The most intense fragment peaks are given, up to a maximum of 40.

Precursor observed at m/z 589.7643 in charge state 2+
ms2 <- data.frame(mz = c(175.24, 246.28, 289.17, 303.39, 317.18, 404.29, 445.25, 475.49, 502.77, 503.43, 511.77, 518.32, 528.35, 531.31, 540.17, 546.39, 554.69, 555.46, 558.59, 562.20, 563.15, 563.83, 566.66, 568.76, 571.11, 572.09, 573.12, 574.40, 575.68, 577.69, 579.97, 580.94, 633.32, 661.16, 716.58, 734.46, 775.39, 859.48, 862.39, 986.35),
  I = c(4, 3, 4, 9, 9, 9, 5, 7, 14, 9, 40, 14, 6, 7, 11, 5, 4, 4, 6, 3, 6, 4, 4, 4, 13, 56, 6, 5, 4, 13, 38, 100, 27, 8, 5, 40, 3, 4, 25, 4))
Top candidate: VGC(cam)QTDNTGAR
Estimated confidence: secure
Modifications: carbamidomethylation on C3 | Monoisotopic mass: 1177.5146 Da | Mass error: -0.5 ppm | Intensity explained: 64% | Bonds covered: 10 of 10 | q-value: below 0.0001 | Observed mass: 1177.514 Da
Fragment annotation:
| m/z | ion |
|---|---|
| 175.24 | y1 |
| 246.28 | y2 |
| 303.39 | y3 |
| 404.29 | y4 |
| 518.32 | y5 |
| 633.32 | y6 |
| 734.46 | y7 |
| 862.39 | y8 |
| 511.77 | y9^2 |
| 540.17 | y10^2 |
| 317.18 | b3 |
| 445.25 | b4 |
| 546.39 | b5 |
| 661.16 | b6 |
| 775.39 | b7 |
| 716.58 | y7-H2O |
| 502.77 | y9-H2O^2 |
| 528.35 | b5-H2O |
| 859.48 | b8-NH3 |
| 986.35 | b10-H2O |
| 289.17 | a3 |
| 580.94 | precursor-H2O^2 |

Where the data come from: Taxon: Verticillium longisporum. Proteins were cut into peptides with trypsin. Peptides were fragmented with CID and the spectra were recorded on LTQ Orbitrap Velos. The fragment scans are low resolution (about ±0.5 m/z).